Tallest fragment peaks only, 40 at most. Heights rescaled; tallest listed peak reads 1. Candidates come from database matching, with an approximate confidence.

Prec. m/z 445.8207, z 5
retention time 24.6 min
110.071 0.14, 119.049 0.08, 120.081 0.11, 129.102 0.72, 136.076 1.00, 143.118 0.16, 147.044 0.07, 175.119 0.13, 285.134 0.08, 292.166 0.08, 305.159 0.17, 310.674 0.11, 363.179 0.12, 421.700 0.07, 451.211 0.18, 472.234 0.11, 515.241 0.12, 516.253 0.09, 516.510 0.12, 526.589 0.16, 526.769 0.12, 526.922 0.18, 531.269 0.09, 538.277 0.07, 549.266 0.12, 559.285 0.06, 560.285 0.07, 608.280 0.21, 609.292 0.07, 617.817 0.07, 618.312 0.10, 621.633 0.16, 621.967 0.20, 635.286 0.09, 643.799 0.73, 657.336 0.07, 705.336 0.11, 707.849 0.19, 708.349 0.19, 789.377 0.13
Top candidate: YAKDAVYKAWQYEYRDR (high, 99%)
Modified residues: none; Error: -1.4 ppm; Matched intensity: 61%; Cleavages seen: 10 of 16; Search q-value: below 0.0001; Species: Akkermansia muciniphila; Residues whose order the peaks leave open: Y1-K3, D4-A5, Y12-E13, Y14-D16
Fragment assignments:
ion	m/z
Y immonium	136.08
y1	175.12
int YK	292.17
y4++	305.16
y6++	451.21
y10+++	472.23
y7++	515.24
y11+++	526.59
y11+++ isotope	526.92
b5	549.27
y8++	608.28
y14+++	621.63
y14+++ isotope	621.97
y9-NH3++	635.29
y9++	643.80
y10++	707.85
y10++ isotope	708.35
y11++	789.38

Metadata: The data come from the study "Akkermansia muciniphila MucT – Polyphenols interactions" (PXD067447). The sample was prepared from Akkermansia muciniphila ATCC BAA-835. Digest: trypsin. Instrument = Orbitrap Exploris 480; fragmentation = HCD.